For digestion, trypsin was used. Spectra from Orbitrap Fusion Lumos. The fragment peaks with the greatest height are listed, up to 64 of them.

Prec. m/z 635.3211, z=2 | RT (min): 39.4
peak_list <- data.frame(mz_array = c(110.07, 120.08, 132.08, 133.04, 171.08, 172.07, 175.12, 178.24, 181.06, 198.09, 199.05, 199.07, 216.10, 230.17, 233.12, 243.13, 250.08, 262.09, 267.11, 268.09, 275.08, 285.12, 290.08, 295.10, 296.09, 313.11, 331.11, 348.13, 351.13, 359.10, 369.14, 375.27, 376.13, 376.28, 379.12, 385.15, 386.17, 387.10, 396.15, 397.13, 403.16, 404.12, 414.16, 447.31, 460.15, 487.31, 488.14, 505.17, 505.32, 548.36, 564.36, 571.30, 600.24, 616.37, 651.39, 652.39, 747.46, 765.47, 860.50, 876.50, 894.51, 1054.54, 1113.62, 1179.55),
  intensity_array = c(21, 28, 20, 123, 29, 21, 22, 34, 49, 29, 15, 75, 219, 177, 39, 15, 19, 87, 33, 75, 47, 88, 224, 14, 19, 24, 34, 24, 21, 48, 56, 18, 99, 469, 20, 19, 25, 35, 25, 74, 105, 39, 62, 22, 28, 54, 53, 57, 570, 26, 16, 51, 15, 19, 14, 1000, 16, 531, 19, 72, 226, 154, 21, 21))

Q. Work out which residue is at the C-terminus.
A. Residue: lysine (K).

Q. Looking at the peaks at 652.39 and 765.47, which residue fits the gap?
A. They sit 113.08 apart, and that matches leucine or isoleucine (L/I) (residue mass 113.08).

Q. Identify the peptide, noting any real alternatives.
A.
  TNC[+57.0215]ELFEK[+229.1629] [99%]

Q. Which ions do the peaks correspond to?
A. 652.39 -> y3 | 505.32 -> y2 | 765.47 -> y4 | 376.28 -> y1 | 894.51 -> y5 | 290.08 -> internal C[+57.0215]E | 216.10 -> b2 | 230.17 -> intact tag | 1054.54 -> y6 | 133.04 -> immonium C(cam) | 403.16 -> internal C[+57.0215]EL | 376.13 -> b3 | 262.09 -> internal C[+57.0215]E-CO | 199.07 -> b2-NH3 | 876.50 -> y5-H2O | 505.17 -> b4 | 487.31 -> y2-H2O | 488.14 -> b4-NH3 | 359.10 -> b3-NH3 | 275.08 -> internal NC[+57.0215] | 404.12 -> internal NC[+57.0215]E | 198.09 -> b2-H2O | 120.08 -> immonium F | 348.13 -> a3 | 385.15 -> internal C[+57.0215]EL-H2O | 747.46 -> y4-H2O | 243.13 -> internal EL | 600.24 -> b5-H2O

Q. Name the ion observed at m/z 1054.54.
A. m/z 1054.54 represents y6, namely the last 6 residues (CELFEK), charge 1+.

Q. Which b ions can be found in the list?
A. b2, b3 and b4.

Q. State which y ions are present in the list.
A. y1, y2, y3, y4, y5 and y6.

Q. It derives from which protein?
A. Albumin (ALB, P49064), residues 414 to 421.